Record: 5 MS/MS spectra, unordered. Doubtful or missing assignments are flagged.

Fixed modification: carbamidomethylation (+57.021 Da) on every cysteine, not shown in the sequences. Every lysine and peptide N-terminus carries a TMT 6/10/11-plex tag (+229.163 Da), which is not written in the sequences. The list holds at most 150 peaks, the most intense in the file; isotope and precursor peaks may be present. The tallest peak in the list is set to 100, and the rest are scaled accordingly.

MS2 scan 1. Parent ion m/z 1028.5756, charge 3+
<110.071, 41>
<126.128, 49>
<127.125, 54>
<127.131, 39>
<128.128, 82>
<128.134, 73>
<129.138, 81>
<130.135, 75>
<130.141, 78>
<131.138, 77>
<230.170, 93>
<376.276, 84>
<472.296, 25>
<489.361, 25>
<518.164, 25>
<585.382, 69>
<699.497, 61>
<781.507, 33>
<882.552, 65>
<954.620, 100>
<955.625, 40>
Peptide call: IEIPVTPTSQSVPSS[Phospho]PSIPGTPILK 35%; IEIPVTPTS[Phospho]QSVPSSPSIPGTPILK 15%; IEIPVTPTSQS[Phospho]VPSSPSIPGTPILK 10%; IEIPVTPTSQSVPS[Phospho]SPSIPGTPILK 10%
Same sequence; the site is what is uncertain.
Assigned peaks under the best match:
  376.276 y1
  489.361 y2
  699.497 y4
  954.620 y7
  472.296 b2
  585.382 b3
  781.507 b5
  882.552 b6
  230.170 tag ion
  126.128 reporter
  127.125 reporter
  127.131 reporter
  128.128 reporter
  128.134 reporter
  129.138 reporter
  130.135 reporter
  130.141 reporter
  131.138 reporter
  955.625 y7 iso1

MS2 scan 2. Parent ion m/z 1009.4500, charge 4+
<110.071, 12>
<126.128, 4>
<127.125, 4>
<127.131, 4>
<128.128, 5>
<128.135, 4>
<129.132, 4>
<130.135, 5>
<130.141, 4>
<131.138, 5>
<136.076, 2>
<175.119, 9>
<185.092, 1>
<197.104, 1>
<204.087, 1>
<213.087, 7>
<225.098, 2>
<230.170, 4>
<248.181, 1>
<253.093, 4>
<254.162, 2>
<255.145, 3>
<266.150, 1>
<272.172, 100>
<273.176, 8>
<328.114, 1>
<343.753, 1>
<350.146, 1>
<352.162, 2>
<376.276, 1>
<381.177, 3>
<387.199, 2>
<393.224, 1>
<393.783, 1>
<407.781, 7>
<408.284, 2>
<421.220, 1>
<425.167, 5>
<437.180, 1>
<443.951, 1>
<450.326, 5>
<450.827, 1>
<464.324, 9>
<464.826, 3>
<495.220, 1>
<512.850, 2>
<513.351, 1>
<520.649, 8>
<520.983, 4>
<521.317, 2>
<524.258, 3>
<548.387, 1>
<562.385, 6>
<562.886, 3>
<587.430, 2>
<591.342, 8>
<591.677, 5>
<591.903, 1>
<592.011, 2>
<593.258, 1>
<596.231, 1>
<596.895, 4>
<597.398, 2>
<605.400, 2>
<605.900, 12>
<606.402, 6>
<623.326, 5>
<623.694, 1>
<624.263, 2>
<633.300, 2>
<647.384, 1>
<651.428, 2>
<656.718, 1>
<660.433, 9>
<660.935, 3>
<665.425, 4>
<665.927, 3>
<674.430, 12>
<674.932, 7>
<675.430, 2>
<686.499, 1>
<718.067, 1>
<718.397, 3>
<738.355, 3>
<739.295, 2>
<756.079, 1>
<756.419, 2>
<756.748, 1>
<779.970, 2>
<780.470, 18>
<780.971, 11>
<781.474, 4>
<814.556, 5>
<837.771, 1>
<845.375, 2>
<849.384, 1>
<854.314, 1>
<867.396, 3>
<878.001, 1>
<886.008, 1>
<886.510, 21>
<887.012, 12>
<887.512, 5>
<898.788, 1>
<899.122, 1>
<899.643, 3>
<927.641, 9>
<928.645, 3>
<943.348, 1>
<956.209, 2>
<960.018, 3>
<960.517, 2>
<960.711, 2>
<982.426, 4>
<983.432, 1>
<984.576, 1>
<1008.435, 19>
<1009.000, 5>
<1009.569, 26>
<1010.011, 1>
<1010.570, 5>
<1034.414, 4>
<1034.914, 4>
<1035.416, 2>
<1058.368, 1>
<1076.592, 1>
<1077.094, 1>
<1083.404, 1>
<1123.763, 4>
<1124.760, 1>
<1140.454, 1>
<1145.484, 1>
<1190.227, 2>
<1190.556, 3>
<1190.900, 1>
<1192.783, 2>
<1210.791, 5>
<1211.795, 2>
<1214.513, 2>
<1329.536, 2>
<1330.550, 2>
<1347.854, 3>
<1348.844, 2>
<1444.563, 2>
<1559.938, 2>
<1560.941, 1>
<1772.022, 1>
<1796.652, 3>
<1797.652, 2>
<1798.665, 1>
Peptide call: KVQIPVSHPDPDPVS[Phospho]DNEDDS[Phospho]YDEDVHDPR 99%
Elemental formula: C160[13C]8H256N42[15N]2O67P2
Taxon: Rattus norvegicus
Assigned peaks:
  175.119 y1
  272.172 y2
  387.199 y3
  524.258 y4
  623.326 y5
  738.355 y6
  867.396 y7
  982.426 y8
  1145.484 y9
  587.430 b1
  686.499 b2
  343.753 b2^2
  814.556 b3
  407.781 b3^2
  927.641 b4
  464.324 b4^2
  512.850 b5^2
  1123.763 b6
  562.385 b6^2
  1210.791 b7
  605.900 b7^2
  1347.854 b8
  674.430 b8^2
  1559.938 b10
  780.470 b10^2
  520.649 b10^3
  1772.022 b12
  886.510 b12^2
  591.342 b12^3
  623.694 b13^3
  984.576 b14^2
  656.718 b14^3
  254.162 y2-H2O
  255.145 y2-NH3
  849.384 y7-H2O
  1214.513 y10-H3PO4
  1329.536 y11-H3PO4
  1444.563 y12-H3PO4
  1083.404 y18-H3PO4^2
  1192.783 b7-H2O
  596.895 b7-H2O^2
  665.425 b8-H2O^2
  878.001 b12-NH3^2
  1076.592 b16-H3PO4^2
  899.643 a4
  185.092 internal-PD-CO
  197.104 internal-SH-CO
  213.087 internal-PD
  225.098 internal-SH
  253.093 internal-HD
  328.114 internal-DPD
  350.146 internal-HPD
  352.162 internal-DVH
  421.220 internal-PVSH
  425.167 internal-PDPD
  437.180 internal-SHPD
  633.300 internal-PVSHPD
  110.071 immonium H
  136.076 immonium Y
  230.170 tag ion
  126.128 reporter
  127.125 reporter
  127.131 reporter
  128.128 reporter
  128.135 reporter
  129.132 reporter
  130.135 reporter
  130.141 reporter
  131.138 reporter
  273.176 y2 iso1
  408.284 b3^2 iso1
  464.826 b4^2 iso1
  513.351 b5^2 iso1
  520.983 b10^3 iso1
  521.317 b10^3 iso2
  562.886 b6^2 iso1
  591.677 b12^3 iso1
  592.011 b12^3 iso2
  597.398 b7-H2O^2 iso1
  606.402 b7^2 iso1
  665.927 b8-H2O^2 iso1
  674.932 b8^2 iso1
  675.430 b8^2 iso2
  780.971 b10^2 iso1
  781.474 b10^2 iso2
  887.012 b12^2 iso1
  887.512 b12^2 iso2
  928.645 b4 iso1
  983.432 y8 iso1
  1077.094 b16-H3PO4^2 iso1
  1124.760 b6 iso1
  1211.795 b7 iso1
  1330.550 y11-H3PO4 iso1
  1560.941 b10 iso1

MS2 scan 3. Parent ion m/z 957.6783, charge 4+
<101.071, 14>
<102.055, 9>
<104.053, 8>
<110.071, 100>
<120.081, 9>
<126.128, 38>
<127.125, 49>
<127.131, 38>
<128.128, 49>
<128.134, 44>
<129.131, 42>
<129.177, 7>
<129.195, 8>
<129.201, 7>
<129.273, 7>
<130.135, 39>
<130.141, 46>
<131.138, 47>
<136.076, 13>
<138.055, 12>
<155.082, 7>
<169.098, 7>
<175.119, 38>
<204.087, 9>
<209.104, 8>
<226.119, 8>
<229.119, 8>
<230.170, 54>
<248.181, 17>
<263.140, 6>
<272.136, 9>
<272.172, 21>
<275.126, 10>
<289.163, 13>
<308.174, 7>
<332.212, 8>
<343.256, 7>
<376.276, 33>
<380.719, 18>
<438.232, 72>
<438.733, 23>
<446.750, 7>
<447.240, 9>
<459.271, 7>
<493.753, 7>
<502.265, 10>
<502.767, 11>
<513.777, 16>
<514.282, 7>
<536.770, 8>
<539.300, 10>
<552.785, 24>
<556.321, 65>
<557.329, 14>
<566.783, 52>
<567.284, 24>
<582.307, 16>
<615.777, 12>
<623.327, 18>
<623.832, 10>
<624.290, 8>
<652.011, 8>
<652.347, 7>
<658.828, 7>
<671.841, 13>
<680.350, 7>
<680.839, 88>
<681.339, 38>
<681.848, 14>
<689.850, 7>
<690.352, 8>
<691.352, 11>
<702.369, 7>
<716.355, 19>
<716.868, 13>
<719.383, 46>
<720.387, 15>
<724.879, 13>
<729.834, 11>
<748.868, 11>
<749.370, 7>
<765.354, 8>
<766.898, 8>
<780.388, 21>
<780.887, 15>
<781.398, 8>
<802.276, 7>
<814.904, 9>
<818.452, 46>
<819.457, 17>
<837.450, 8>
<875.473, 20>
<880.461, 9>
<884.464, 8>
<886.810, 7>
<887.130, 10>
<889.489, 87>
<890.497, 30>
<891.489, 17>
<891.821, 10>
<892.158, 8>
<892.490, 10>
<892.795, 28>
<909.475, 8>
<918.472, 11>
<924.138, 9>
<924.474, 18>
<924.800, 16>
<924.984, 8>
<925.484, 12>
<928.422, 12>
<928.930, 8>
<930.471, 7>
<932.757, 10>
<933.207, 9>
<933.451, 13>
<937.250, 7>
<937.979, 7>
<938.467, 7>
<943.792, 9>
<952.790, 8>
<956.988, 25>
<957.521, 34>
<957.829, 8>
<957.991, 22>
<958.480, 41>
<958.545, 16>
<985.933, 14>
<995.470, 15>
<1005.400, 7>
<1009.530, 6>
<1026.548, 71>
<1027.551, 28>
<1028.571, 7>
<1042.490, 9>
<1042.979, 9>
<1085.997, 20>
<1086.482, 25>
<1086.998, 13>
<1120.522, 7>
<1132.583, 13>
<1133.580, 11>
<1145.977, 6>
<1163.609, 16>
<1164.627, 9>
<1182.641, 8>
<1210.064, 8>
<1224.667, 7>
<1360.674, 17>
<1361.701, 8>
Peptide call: RGTFS[Phospho]DQELDAQSLDDEDDSMHHAVYPAVNR 85%; RGT[Phospho]FSDQELDAQSLDDEDDSMHHAVYPAVNR 15%
Same sequence; the site is what is uncertain.
Elemental formula: C154[13C]4H241N45[15N]O61PS
Taxon: Rattus norvegicus
Assigned peaks under the best match:
  175.119 y1
  289.163 y2
  459.271 y4
  556.321 y5
  719.383 y6
  818.452 y7
  889.489 y8
  1026.548 y9
  513.777 y9^2
  1163.609 y10
  582.307 y10^2
  691.352 y12^2
  748.868 y13^2
  928.422 y16^2
  985.933 y17^2
  1085.997 y19^2
  615.777 b8^2
  729.834 b10^2
  765.354 b11^2
  272.136 y2-NH3
  539.300 y5-NH3
  702.369 y6-NH3
  1009.530 y9-NH3
  380.719 b5-H3PO4^2
  875.473 b6-H3PO4
  438.232 b6-H3PO4^2
  502.265 b7-H3PO4^2
  1132.583 b8-H3PO4
  566.783 b8-H3PO4^2
  623.327 b9-H3PO4^2
  1360.674 b10-H3PO4
  680.839 b10-H3PO4^2
  716.355 b11-H3PO4^2
  780.388 b12-H3PO4^2
  880.461 b14-H3PO4^2
  937.979 b15-H3PO4^2
  995.470 b16-H3PO4^2
  169.098 internal-PA
  209.104 internal-HA
  229.119 internal-LD
  263.140 internal-VY
  275.126 internal-HH
  308.174 internal-HAV
  101.071 immonium Q
  102.055 immonium E
  104.053 immonium M
  110.071 immonium H
  120.081 immonium F
  136.076 immonium Y
  230.170 tag ion
  126.128 reporter
  127.125 reporter
  127.131 reporter
  128.128 reporter
  128.134 reporter
  129.131 reporter
  130.135 reporter
  130.141 reporter
  131.138 reporter
  438.733 b6-H3PO4^2 iso1
  502.767 b7-H3PO4^2 iso1
  514.282 y9^2 iso1
  557.329 y5 iso1
  567.284 b8-H3PO4^2 iso1
  623.832 b9-H3PO4^2 iso1
  681.339 b10-H3PO4^2 iso1
  720.387 y6 iso1
  749.370 y13^2 iso1
  780.887 b12-H3PO4^2 iso1
  819.457 y7 iso1
  890.497 y8 iso1
  928.930 y16^2 iso1
  1027.551 y9 iso1
  1133.580 b8-H3PO4 iso1

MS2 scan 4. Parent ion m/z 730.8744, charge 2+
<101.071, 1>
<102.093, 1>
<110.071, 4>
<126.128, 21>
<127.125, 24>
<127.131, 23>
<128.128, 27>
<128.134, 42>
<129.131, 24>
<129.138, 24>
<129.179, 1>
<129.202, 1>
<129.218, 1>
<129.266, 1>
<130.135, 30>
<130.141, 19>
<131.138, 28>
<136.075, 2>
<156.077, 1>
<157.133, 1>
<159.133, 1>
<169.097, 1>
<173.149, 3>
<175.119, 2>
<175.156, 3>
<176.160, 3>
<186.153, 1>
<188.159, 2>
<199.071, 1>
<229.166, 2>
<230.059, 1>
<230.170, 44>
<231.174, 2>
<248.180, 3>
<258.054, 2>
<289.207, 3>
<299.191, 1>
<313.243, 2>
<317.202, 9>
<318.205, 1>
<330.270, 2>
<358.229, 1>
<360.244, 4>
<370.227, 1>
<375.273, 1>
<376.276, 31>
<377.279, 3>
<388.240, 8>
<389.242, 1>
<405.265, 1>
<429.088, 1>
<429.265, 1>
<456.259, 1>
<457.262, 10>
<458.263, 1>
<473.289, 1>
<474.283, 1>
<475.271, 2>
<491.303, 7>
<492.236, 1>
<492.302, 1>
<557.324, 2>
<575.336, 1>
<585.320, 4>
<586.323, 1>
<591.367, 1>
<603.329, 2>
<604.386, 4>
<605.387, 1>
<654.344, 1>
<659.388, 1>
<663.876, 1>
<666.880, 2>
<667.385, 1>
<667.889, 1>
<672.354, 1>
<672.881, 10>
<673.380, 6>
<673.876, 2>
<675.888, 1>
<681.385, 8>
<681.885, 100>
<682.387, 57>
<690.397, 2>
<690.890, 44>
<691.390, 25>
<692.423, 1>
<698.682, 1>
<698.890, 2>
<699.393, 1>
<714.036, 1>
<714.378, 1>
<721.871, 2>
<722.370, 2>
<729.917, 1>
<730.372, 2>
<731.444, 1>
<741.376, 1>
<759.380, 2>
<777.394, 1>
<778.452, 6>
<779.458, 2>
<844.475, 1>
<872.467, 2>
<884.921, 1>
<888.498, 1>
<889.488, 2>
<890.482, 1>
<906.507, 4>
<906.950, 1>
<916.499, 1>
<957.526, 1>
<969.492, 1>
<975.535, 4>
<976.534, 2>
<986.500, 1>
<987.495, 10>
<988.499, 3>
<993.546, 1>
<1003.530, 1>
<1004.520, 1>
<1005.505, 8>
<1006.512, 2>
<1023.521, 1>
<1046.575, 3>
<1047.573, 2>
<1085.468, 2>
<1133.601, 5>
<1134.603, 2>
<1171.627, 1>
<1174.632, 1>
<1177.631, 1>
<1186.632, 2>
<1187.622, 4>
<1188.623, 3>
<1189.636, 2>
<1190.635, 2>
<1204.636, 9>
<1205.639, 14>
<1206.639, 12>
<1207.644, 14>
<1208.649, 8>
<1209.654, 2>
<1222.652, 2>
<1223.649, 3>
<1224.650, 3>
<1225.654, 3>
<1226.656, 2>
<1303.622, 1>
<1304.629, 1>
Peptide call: SAS[Phospho]QSSLDK 85%; SASQS[Phospho]SLDK 10%
Same sequence; the site is what is uncertain.
Elemental formula: C52[13C]8H104N13[15N]2O24P
Taxon: Rattus norvegicus
Assigned peaks under the best match:
  376.276 y1
  491.303 y2
  604.386 y3
  778.452 y5
  906.507 y6
  317.202 b1
  388.240 b2
  1085.468 b8
  473.289 y2-H2O
  888.498 y6-H2O
  889.488 y6-NH3
  975.535 y7-H3PO4
  1046.575 y8-H3PO4
  370.227 b2-H2O
  457.262 b3-H3PO4
  585.320 b4-H3PO4
  672.354 b5-H3PO4
  759.380 b6-H3PO4
  872.467 b7-H3PO4
  987.495 b8-H3PO4
  289.207 a1
  360.244 a2
  681.885 parent-H3PO4^2
  721.871 parent-H2O^2
  101.071 immonium Q
  230.170 tag ion
  126.128 reporter
  127.125 reporter
  127.131 reporter
  128.128 reporter
  128.134 reporter
  129.131 reporter
  129.138 reporter
  130.135 reporter
  130.141 reporter
  131.138 reporter
  231.174 tag ion iso1
  318.205 b1 iso1
  377.279 y1 iso1
  389.242 b2 iso1
  458.263 b3-H3PO4 iso1
  492.302 y2 iso1
  586.323 b4-H3PO4 iso1
  605.387 y3 iso1
  682.387 parent-H3PO4^2 iso1
  722.370 parent-H2O^2 iso1
  779.458 y5 iso1
  976.534 y7-H3PO4 iso1
  988.499 b8-H3PO4 iso1
  1047.573 y8-H3PO4 iso1

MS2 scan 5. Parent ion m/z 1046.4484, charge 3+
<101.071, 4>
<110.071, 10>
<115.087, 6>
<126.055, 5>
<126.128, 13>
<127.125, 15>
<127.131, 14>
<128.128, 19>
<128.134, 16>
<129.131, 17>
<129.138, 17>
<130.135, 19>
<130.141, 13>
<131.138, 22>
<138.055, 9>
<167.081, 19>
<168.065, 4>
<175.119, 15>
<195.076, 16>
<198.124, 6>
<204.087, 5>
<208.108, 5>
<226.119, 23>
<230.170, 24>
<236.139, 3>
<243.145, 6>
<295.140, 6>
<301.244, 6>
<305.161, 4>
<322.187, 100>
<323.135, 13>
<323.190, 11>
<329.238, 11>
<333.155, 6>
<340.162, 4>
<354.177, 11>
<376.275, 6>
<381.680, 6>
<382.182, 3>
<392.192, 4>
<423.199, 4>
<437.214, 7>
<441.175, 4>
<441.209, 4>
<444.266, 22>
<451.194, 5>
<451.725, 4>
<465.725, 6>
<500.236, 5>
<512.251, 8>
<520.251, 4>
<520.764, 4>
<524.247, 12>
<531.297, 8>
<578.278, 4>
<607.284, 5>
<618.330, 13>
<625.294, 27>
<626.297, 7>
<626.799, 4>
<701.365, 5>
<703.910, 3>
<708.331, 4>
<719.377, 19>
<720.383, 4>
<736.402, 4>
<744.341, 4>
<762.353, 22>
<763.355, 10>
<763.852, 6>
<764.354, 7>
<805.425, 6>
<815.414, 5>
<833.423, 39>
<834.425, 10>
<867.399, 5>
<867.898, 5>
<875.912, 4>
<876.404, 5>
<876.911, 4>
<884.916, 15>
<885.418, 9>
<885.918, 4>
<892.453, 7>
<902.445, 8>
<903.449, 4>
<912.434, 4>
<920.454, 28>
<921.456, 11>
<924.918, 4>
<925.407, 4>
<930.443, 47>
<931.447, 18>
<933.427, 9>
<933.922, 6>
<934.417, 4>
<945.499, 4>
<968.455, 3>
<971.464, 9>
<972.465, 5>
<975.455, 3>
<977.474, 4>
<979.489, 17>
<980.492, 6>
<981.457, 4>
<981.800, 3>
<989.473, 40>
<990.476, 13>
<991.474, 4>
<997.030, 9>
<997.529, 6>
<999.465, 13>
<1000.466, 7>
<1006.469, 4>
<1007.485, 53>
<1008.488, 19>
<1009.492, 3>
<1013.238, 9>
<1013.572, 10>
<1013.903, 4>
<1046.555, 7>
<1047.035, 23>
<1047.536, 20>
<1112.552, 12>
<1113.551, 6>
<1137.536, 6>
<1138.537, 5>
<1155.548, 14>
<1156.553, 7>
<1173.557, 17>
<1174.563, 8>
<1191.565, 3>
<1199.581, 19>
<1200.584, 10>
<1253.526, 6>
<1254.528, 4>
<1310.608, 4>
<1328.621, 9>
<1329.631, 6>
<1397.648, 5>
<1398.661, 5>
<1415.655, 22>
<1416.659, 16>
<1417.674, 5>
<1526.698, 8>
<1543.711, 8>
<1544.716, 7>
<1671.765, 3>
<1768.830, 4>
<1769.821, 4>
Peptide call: VDSSTNSSPS[Phospho]PQQSESLS[Phospho]PAHTSDFR 95%
Elemental formula: C120[13C]4H196N35[15N]O55P2
Taxon: Rattus norvegicus
Assigned peaks:
  175.119 y1
  322.187 y2
  437.214 y3
  524.247 y4
  625.294 y5
  762.353 y6
  381.680 y6^2
  930.443 y8
  465.725 y8^2
  329.238 b1
  444.266 b2
  531.297 b3
  618.330 b4
  719.377 b5
  833.423 b6
  920.454 b7
  1007.485 b8
  305.161 y2-NH3
  607.284 y5-H2O
  744.341 y6-H2O
  912.434 y8-H2O
  999.465 y9-H3PO4
  500.236 y9-H3PO4^2
  1112.552 y10-H3PO4
  1199.581 y11-H3PO4
  1328.621 y12-H3PO4
  1415.655 y13-H3PO4
  708.331 y13-H3PO4^2
  1543.711 y14-H3PO4
  1671.765 y15-H3PO4
  1768.830 y16-H3PO4
  884.916 y16-H3PO4^2
  701.365 b5-H2O
  815.414 b6-H2O
  902.445 b7-H2O
  989.473 b8-H2O
  1173.557 b10-H3PO4
  1253.526 b10-H2O
  1398.661 b12-H3PO4
  301.244 a1
  805.425 a6
  892.453 a7
  979.489 a8
  198.124 internal-PQ-CO
  226.119 internal-PQ
  354.177 internal-PQQ
  441.175 internal-HTSD
  441.209 internal-PQQS
  101.071 immonium Q
  110.071 immonium H
  230.170 tag ion
  126.128 reporter
  127.125 reporter
  127.131 reporter
  128.128 reporter
  128.134 reporter
  129.131 reporter
  129.138 reporter
  130.135 reporter
  130.141 reporter
  131.138 reporter
  323.190 y2 iso1
  382.182 y6^2 iso1
  626.297 y5 iso1
  720.383 b5 iso1
  763.355 y6 iso1
  764.354 y6 iso2
  834.425 b6 iso1
  885.418 y16-H3PO4^2 iso1
  885.918 y16-H3PO4^2 iso2
  903.449 b7-H2O iso1
  921.456 b7 iso1
  931.447 y8 iso1
  980.492 a8 iso1
  990.476 b8-H2O iso1
  991.474 b8-H2O iso2
  1000.466 y9-H3PO4 iso1
  1008.488 b8 iso1
  1009.492 b8 iso2
  1113.551 y10-H3PO4 iso1
  1174.563 b10-H3PO4 iso1
  1200.584 y11-H3PO4 iso1
  1254.528 b10-H2O iso1
  1329.631 y12-H3PO4 iso1
  1416.659 y13-H3PO4 iso1
  1417.674 y13-H3PO4 iso2
  1544.716 y14-H3PO4 iso1
  1769.821 y16-H3PO4 iso1

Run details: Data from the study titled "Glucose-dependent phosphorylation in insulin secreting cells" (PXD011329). The sample derives from Rattus norvegicus. Digested with trypsin. The measurements were made on LTQ Orbitrap Elite.